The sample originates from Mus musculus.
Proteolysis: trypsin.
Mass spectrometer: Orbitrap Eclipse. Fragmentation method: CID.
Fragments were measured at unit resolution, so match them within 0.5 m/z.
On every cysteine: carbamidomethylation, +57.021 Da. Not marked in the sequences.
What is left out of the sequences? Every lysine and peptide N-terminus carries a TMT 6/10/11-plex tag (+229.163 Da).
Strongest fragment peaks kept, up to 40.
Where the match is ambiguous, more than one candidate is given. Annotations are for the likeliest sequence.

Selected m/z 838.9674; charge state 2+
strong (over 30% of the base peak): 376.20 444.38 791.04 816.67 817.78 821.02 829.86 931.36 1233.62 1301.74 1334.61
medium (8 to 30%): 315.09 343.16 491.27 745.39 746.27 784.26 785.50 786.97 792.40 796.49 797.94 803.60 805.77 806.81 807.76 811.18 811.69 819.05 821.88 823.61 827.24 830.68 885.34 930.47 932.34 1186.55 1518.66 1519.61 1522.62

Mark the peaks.
376.20 (y1 +K), 491.27 (y2 +D), 792.40 (y5 +AMV), 1233.62 (y9), 1334.61 (y10 +T), 343.16 (b1 +L), 444.38 (b2 +T), 885.34 (b6), 1186.55 (b9 +AMV), 1301.74 (b10 +D), 315.09 (a1), 829.86 (p-H2O²⁺)

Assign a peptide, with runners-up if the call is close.
LTPSQEAMVDK (99%)

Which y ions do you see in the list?
y1, y2, y5, y9 and y10.

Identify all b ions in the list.
b1, b2, b6, b9 and b10.